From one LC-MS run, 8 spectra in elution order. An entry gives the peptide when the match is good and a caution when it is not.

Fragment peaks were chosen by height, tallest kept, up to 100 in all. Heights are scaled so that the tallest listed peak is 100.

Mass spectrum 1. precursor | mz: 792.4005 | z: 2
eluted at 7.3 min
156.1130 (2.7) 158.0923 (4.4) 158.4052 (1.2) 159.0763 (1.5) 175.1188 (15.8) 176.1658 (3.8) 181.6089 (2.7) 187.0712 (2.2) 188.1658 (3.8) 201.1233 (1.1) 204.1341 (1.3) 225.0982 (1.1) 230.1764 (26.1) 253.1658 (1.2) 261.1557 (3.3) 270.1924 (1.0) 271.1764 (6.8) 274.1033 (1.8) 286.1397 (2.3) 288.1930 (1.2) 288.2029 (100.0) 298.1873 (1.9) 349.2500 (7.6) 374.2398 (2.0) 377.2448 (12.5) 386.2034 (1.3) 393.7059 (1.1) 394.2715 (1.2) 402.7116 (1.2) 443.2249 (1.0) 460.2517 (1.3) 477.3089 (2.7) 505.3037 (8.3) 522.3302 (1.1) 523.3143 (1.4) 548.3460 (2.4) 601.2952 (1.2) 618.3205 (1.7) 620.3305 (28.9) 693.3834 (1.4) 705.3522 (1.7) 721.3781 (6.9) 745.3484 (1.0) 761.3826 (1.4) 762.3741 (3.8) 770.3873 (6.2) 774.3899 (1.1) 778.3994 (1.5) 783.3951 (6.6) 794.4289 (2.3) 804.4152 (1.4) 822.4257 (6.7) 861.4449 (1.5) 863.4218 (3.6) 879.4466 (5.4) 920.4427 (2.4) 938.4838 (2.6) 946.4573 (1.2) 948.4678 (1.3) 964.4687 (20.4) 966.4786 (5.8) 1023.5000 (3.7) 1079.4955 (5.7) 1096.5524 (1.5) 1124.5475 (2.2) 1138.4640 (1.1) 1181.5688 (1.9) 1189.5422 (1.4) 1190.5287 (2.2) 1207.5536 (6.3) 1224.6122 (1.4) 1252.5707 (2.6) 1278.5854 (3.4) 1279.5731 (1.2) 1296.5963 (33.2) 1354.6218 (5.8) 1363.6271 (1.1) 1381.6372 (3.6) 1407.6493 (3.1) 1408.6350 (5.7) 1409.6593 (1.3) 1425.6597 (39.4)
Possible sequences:
#1 [TMT6plex]-FQDTTGSGTGDLR (confidence 99%)
Bonds covered: 12 of 12
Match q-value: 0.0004
Organism: Escherichia coli
Residues whose order the peaks leave open: none
Peak labels: 158.0923 -> y1-NH3, 159.0763 -> internal TG, 175.1188 -> y1, 270.1924 -> y2-H2O, 271.1764 -> y2-NH3, 274.1033 -> internal TGD, 286.1397 -> internal GDL, 288.2029 -> y2, 349.2500 -> a1, 377.2448 -> b1, 386.2034 -> y3-NH3, 443.2249 -> y4-NH3, 460.2517 -> y4, 477.3089 -> a2, 505.3037 -> b2, 601.2952 -> y6-NH3, 618.3205 -> y6, 620.3305 -> b3, 693.3834 -> a4, 705.3522 -> y7, 721.3781 -> b4, 745.3484 -> y8-NH3, 762.3741 -> y8, 783.3951 -> precursor-H2O 2+, 794.4289 -> a5, 804.4152 -> b5-H2O, 822.4257 -> b5, 861.4449 -> b6-H2O, 863.4218 -> y9, 879.4466 -> b6, 938.4838 -> a7, 946.4573 -> y10-H2O, 948.4678 -> b7-H2O, 964.4687 -> y10, 966.4786 -> b7, 1023.5000 -> b8, 1079.4955 -> y11, 1096.5524 -> a9, 1124.5475 -> b9, 1181.5688 -> b10, 1189.5422 -> y12-H2O, 1190.5287 -> y12-NH3, 1207.5536 -> y12, 1278.5854 -> b11-H2O, 1279.5731 -> b11-NH3, 1296.5963 -> b11, 1409.6593 -> b12

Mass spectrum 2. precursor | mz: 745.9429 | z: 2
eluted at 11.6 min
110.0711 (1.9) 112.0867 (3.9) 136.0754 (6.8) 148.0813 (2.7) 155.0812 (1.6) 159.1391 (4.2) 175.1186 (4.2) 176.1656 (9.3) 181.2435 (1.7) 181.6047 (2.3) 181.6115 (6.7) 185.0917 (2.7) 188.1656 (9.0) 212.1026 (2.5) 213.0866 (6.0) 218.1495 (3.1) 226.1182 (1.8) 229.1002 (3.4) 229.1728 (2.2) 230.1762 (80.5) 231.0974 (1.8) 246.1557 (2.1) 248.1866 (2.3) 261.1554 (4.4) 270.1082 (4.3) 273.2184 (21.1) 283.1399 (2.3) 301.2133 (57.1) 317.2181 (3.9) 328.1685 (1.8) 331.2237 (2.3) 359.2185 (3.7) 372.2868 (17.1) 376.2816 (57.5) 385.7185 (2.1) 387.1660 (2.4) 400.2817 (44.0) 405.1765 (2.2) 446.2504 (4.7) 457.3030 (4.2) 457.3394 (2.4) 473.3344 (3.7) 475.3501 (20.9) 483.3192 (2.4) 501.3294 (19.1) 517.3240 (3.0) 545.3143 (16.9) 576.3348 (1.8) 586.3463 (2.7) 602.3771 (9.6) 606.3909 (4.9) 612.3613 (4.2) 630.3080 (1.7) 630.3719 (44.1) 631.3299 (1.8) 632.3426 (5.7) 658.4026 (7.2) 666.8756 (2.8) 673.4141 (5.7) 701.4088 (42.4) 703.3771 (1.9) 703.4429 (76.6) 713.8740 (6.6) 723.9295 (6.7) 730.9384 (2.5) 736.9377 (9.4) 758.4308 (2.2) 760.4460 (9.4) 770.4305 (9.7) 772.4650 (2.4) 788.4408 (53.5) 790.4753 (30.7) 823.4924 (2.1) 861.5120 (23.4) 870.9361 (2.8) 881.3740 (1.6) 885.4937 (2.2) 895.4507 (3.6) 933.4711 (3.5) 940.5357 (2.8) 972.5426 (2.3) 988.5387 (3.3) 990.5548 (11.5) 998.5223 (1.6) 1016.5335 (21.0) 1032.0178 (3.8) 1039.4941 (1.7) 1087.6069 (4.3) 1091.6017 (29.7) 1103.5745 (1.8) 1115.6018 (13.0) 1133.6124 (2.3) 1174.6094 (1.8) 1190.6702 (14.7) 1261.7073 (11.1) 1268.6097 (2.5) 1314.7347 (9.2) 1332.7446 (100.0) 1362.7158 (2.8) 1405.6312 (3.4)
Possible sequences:
#1 [TMT6plex]-AVTEASPMVK[TMT6plex] (confidence 99%)
Bonds covered: 9 of 9
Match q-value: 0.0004
Organism: Escherichia coli
Residues whose order the peaks leave open: none
Peak labels: 185.0917 -> internal SP, 213.0866 -> internal TE-H2O, 229.1002 -> internal PM, 231.0974 -> internal TE, 273.2184 -> a1, 301.2133 -> b1, 372.2868 -> a2, 376.2816 -> y1, 400.2817 -> b2, 457.3394 -> y2-H2O, 473.3344 -> a3, 475.3501 -> y2, 483.3192 -> b3-H2O, 501.3294 -> b3, 602.3771 -> a4, 606.3909 -> y3, 612.3613 -> b4-H2O, 630.3719 -> b4, 673.4141 -> a5, 701.4088 -> b5, 703.4429 -> y4, 736.9377 -> precursor-H2O 2+, 760.4460 -> a6, 770.4305 -> b6-H2O, 772.4650 -> y5-H2O, 788.4408 -> b6, 790.4753 -> y5, 861.5120 -> y6, 885.4937 -> b7, 972.5426 -> y7-H2O, 988.5387 -> a8, 990.5548 -> y7, 998.5223 -> b8-H2O, 1016.5335 -> b8, 1087.6069 -> a9, 1091.6017 -> y8, 1115.6018 -> b9, 1190.6702 -> y9

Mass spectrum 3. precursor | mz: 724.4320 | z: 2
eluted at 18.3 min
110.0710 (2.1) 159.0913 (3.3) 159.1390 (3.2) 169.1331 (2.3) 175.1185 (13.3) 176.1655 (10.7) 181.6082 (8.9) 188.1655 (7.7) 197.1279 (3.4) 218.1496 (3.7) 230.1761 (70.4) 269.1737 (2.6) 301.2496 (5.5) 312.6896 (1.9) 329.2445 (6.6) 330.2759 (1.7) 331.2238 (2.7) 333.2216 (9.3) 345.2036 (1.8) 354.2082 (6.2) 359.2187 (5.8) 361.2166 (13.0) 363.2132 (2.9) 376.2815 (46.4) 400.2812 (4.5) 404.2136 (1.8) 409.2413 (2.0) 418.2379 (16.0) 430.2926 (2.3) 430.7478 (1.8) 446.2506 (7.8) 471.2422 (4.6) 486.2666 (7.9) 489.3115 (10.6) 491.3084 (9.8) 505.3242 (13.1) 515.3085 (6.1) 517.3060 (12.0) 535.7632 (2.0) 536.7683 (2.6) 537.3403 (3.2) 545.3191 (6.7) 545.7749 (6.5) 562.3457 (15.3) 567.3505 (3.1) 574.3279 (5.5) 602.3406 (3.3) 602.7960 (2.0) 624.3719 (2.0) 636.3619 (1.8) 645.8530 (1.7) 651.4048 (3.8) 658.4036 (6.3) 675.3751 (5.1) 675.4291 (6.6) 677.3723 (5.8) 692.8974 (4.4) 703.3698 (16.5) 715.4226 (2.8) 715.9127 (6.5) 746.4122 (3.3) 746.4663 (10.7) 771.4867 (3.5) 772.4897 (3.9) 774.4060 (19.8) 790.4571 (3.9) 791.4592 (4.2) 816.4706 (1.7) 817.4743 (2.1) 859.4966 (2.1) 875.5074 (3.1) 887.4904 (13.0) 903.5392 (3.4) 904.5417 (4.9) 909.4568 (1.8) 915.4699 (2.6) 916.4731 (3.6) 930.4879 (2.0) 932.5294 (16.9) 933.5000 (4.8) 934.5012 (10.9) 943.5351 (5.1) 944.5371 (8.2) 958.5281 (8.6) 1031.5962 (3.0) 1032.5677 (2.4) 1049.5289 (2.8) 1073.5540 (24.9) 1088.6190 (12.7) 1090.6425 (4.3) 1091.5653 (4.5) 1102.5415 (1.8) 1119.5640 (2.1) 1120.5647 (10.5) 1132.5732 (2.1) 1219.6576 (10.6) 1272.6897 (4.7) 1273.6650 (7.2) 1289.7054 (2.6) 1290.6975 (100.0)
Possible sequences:
#1 [TMT6plex]-ESVLLGDK[TMT6plex]E (confidence 70%)
Peak labels: 331.2238 -> a1, 359.2187 -> b1, 446.2506 -> b2, 505.3242 -> y2, 545.3191 -> b3, 602.3406 -> y3-H2O, 658.4036 -> b4, 677.3723 -> y4, 715.4226 -> precursor-H2O 2+, 715.9127 -> precursor-NH3 2+, 771.4867 -> b5, 790.4571 -> y5, 903.5392 -> y6, 943.5351 -> b7

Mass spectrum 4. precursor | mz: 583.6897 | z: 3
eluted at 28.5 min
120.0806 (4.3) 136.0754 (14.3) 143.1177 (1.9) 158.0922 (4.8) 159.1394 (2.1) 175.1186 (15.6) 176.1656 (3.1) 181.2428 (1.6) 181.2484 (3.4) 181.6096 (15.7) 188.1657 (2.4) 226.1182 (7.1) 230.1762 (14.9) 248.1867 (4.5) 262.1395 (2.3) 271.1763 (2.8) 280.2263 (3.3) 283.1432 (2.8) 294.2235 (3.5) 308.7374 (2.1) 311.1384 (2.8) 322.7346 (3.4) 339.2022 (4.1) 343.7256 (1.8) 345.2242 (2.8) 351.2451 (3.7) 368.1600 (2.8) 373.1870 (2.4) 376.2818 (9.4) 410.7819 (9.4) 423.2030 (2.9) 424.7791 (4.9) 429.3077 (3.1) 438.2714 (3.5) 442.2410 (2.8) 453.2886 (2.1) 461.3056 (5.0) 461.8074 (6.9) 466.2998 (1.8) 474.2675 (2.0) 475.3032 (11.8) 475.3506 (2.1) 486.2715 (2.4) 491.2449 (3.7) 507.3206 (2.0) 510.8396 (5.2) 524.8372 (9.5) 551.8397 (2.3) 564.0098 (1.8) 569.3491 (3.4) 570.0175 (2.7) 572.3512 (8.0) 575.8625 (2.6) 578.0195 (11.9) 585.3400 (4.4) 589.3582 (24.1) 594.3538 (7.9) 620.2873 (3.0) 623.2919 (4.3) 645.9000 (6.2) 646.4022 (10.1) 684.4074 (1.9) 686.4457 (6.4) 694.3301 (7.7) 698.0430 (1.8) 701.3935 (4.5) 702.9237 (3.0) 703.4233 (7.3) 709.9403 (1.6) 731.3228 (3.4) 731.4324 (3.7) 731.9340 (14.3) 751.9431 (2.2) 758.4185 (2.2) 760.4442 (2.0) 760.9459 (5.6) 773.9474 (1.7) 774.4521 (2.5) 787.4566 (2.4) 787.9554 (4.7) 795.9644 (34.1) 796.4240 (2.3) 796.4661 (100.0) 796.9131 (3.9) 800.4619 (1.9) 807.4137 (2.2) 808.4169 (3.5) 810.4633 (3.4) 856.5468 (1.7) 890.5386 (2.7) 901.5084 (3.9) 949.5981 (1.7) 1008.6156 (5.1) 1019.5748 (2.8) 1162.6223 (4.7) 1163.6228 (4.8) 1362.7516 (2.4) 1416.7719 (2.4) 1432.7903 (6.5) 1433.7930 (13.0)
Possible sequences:
#1 [TMT6plex]-K[TMT6plex]GGFTVELNGIR (confidence 99%)
Bonds covered: 11 of 11
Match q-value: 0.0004
Organism: Escherichia coli
Residues whose order the peaks leave open: none
Peak labels: 120.0806 -> immonium F, 158.0922 -> y1-NH3, 175.1186 -> y1, 271.1763 -> y2-NH3, 294.2235 -> b1 2+, 322.7346 -> b2 2+, 345.2242 -> y3, 351.2451 -> b3 2+, 424.7791 -> b4 2+, 442.2410 -> y4-NH3, 466.2998 -> b5-H2O 2+, 475.3032 -> b5 2+, 524.8372 -> b6 2+, 572.3512 -> y5, 578.0195 -> precursor-NH3 3+, 589.3582 -> b7 2+, 645.9000 -> b8 2+, 701.3935 -> y6, 702.9237 -> b9 2+, 731.4324 -> b10 2+, 787.9554 -> b11 2+, 800.4619 -> y7, 901.5084 -> y8, 949.5981 -> b5, 1162.6223 -> y11, 1163.6228 -> y11 iso1

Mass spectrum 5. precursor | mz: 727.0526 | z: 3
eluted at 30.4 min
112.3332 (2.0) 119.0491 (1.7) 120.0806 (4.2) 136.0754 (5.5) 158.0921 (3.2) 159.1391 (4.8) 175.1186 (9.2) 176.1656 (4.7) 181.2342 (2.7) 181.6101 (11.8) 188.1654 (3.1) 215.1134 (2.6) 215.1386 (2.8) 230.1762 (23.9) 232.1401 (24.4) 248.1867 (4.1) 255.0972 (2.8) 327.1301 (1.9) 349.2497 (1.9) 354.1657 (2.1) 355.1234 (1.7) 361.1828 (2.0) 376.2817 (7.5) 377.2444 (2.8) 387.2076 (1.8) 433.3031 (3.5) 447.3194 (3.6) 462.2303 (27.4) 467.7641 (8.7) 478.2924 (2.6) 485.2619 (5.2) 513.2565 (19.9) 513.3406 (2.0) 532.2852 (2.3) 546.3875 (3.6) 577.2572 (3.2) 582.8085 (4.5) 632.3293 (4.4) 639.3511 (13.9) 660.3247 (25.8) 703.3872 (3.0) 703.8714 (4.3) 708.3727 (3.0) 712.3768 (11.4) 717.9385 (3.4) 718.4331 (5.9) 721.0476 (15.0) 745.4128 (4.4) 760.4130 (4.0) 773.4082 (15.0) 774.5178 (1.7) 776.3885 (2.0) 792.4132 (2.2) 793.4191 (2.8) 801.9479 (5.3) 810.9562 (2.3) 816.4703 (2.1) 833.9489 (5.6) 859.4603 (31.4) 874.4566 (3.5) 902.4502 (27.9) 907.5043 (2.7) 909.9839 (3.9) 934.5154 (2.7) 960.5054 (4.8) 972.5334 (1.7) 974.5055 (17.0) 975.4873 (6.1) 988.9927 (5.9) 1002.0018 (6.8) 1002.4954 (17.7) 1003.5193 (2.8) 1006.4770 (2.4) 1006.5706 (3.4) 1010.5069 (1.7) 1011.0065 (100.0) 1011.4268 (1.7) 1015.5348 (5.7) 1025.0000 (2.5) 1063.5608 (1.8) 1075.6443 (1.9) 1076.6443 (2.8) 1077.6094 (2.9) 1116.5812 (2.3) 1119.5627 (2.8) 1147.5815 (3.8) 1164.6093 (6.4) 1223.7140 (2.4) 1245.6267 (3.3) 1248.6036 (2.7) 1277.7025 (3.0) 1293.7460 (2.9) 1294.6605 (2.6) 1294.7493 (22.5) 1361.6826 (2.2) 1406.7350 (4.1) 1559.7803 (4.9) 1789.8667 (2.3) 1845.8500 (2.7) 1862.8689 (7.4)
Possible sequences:
#1 [TMT6plex]-N[Ammonia-loss]GEFIEITEK[TMT6plex]DTEGR (confidence 70%)
Peak labels: 120.0806 -> immonium F, 158.0921 -> y1-NH3, 175.1186 -> y1, 215.1134 -> y2-NH3, 215.1386 -> internal IT, 232.1401 -> y2, 361.1828 -> y3, 462.2303 -> y4, 467.7641 -> y6 2+, 485.2619 -> a3, 513.2565 -> b3, 532.2852 -> y7 2+, 577.2572 -> y5, 582.8085 -> y8 2+, 632.3293 -> a4, 639.3511 -> y9 2+, 660.3247 -> b4, 703.3872 -> internal TEK[TMT6plex]D, 703.8714 -> y10 2+, 721.0476 -> precursor-H2O 3+, 745.4128 -> a5, 760.4130 -> y11 2+, 773.4082 -> b5, 801.9479 -> b10 2+, 833.9489 -> y12 2+, 859.4603 -> b11 2+, 874.4566 -> a6, 902.4502 -> b6, 909.9839 -> b12 2+, 934.5154 -> y6, 974.5055 -> b13 2+, 1015.5348 -> b7, 1063.5608 -> y7, 1116.5812 -> b8, 1147.5815 -> y8-NH3, 1164.6093 -> y8, 1245.6267 -> b9, 1277.7025 -> y9, 1406.7350 -> y10

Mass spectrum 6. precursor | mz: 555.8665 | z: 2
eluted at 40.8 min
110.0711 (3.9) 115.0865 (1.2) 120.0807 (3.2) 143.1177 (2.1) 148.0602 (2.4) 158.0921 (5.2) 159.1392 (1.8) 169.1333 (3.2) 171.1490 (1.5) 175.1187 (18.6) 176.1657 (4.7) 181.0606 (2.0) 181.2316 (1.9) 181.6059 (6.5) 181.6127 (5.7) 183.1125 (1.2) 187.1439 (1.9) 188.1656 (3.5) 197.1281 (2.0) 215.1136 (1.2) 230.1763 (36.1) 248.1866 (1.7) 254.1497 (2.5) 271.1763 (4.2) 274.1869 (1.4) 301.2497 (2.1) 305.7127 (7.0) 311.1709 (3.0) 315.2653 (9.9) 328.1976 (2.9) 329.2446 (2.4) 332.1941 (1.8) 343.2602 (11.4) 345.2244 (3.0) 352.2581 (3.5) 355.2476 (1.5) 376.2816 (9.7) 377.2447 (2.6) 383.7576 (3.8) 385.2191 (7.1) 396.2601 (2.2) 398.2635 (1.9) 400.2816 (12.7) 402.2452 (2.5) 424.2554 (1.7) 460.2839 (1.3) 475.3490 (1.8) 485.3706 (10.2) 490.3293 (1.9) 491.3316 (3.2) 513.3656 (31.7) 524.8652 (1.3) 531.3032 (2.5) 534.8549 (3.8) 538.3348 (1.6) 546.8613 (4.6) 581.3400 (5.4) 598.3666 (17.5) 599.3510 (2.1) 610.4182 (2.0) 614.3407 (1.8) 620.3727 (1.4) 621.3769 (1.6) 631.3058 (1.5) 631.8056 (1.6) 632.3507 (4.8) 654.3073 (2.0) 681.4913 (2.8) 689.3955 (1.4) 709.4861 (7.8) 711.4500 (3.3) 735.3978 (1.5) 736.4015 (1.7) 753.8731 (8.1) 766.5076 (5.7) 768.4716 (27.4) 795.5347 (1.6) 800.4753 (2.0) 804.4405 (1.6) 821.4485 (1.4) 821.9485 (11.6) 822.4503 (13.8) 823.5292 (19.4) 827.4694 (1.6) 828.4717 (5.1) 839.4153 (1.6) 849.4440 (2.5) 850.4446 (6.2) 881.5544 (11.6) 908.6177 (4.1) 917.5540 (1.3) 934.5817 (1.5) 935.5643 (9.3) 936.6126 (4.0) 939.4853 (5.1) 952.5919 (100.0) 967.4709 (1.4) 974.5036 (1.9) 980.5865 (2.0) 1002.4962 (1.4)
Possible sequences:
#1 [TMT6plex]-LGLPVGGIR (confidence 99%)
Bonds covered: 8 of 8
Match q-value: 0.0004
Organism: Escherichia coli
Residues whose order the peaks leave open: none
Peak labels: 158.0921 -> y1-NH3, 175.1187 -> y1, 254.1497 -> internal PVG, 271.1763 -> y2-NH3, 311.1709 -> internal PVGG, 315.2653 -> a1, 328.1976 -> y3-NH3, 343.2602 -> b1, 345.2244 -> y3, 385.2191 -> y4-NH3, 400.2816 -> b2, 402.2452 -> y4, 424.2554 -> internal PVGGI, 485.3706 -> a3, 513.3656 -> b3, 546.8613 -> precursor-H2O 2+, 581.3400 -> y6-NH3, 598.3666 -> y6, 610.4182 -> b4, 681.4913 -> a5, 709.4861 -> b5, 711.4500 -> y7, 766.5076 -> b6, 768.4716 -> y8, 795.5347 -> a7, 823.5292 -> b7, 908.6177 -> a8, 936.6126 -> b8

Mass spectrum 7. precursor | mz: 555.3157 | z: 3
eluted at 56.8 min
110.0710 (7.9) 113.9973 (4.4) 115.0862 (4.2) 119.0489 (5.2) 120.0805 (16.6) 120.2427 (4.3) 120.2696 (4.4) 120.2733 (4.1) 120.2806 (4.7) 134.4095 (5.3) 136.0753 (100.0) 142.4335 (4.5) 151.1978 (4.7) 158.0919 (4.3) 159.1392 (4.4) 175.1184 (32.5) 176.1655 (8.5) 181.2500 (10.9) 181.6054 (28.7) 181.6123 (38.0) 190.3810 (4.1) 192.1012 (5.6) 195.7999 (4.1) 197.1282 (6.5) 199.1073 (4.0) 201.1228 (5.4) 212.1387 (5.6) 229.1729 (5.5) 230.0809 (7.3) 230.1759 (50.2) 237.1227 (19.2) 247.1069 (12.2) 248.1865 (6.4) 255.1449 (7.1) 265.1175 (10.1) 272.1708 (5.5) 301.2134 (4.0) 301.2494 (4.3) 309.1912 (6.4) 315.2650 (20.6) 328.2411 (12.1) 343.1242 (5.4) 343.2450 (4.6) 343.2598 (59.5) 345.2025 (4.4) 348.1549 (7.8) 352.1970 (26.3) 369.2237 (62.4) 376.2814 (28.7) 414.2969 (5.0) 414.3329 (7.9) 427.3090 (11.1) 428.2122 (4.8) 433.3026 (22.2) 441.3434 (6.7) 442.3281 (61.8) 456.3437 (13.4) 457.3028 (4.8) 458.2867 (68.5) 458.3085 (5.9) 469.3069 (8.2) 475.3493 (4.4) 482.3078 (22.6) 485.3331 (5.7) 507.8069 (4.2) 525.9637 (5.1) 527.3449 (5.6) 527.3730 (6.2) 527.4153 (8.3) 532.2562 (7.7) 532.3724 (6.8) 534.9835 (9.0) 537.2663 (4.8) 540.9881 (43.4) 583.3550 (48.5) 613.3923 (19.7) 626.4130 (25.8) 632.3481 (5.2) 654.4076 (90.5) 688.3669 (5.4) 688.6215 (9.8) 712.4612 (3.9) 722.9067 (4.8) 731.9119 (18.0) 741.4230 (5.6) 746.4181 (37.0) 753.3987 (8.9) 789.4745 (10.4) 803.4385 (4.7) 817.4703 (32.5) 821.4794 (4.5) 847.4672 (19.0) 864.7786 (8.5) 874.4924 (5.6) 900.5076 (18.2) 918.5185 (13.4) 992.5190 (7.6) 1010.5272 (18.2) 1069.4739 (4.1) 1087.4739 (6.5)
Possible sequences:
#1 [TMT6plex]-LDPVYTYTLPPR (confidence 99%)
Bonds covered: 9 of 11
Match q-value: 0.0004
Organism: Escherichia coli
Residues whose order the peaks leave open: L1-D2, P3-V4
Peak labels: 136.0753 -> immonium Y, 158.0919 -> y1-NH3, 175.1184 -> y1, 197.1282 -> internal PV, 237.1227 -> internal YT-CO, 247.1069 -> internal YT-H2O, 255.1449 -> y2-NH3, 265.1175 -> internal YT, 272.1708 -> y2, 352.1970 -> y3-NH3, 369.2237 -> y3, 458.2867 -> b2, 482.3078 -> y4, 527.3449 -> a3, 583.3550 -> y5, 654.4076 -> b4, 746.4181 -> y6, 789.4745 -> a5, 817.4703 -> b5, 847.4672 -> y7, 900.5076 -> b6-H2O, 918.5185 -> b6, 992.5190 -> y8-H2O, 1010.5272 -> y8

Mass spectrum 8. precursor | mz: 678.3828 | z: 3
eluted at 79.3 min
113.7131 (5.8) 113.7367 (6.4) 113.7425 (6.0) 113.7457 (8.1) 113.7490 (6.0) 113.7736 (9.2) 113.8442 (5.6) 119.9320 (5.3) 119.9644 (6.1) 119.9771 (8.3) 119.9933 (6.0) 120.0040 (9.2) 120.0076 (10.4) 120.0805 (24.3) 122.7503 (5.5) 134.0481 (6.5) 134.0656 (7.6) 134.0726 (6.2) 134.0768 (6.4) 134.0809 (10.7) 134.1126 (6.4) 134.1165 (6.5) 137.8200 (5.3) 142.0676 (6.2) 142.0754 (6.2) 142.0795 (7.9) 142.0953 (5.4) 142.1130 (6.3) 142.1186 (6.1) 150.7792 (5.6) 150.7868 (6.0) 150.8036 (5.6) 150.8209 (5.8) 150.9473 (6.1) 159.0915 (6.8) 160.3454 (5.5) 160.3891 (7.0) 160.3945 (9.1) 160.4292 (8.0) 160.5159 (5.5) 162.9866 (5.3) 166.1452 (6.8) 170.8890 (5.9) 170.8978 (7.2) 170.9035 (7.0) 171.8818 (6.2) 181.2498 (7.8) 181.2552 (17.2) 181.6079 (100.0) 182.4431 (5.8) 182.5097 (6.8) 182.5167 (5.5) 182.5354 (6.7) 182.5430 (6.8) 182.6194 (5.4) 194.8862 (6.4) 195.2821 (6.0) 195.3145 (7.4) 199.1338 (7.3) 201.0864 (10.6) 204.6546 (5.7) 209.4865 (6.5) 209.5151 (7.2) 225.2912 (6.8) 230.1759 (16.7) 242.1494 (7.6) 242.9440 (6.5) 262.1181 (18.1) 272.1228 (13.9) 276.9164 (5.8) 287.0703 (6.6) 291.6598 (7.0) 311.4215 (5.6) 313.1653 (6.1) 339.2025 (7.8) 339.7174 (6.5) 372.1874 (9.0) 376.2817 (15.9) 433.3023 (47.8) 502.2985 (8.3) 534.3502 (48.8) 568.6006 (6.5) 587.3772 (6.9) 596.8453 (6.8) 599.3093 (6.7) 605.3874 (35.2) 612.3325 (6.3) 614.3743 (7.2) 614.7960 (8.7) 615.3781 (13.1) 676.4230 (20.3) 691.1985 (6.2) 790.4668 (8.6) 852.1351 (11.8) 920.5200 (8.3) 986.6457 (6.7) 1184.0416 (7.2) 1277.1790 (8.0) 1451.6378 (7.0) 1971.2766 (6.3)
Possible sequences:
#1 EAAIQVSNVAIFNAATGK[TMT6plex] (confidence 99%)
Bonds covered: 9 of 17
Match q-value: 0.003
Organism: Escherichia coli
Residues whose order the peaks leave open: E1-A2, I4-V6, S7-F12
Peak labels: 120.0805 -> immonium F, 201.0864 -> b2, 272.1228 -> b3, 372.1874 -> internal SNVA, 376.2817 -> y1, 433.3023 -> y2, 534.3502 -> y3, 587.3772 -> y4-H2O, 605.3874 -> y4, 612.3325 -> b6, 676.4230 -> y5, 790.4668 -> y6, 920.5200 -> y7-NH3

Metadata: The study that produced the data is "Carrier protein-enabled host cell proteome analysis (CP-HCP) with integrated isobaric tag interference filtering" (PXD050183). The sample was obtained from Escherichia coli. The study tests how a high-abundance recombinant protein (BSA) interferes with quantification of E. coli host cell proteins in TMT-multiplexed carrier-proteome experiments. It compares MS2 and MS3 (SPS with real-time search) acquisition methods and introduces an interference detection channel to flag co-isolation and co-fragmentation. Sample details: strain: DH5-alpha; material: cell lysate digest; medium: LB broth. Protein cleavage by trypsin. The fragmentation method was HCD, and the measurements were made on Orbitrap Fusion.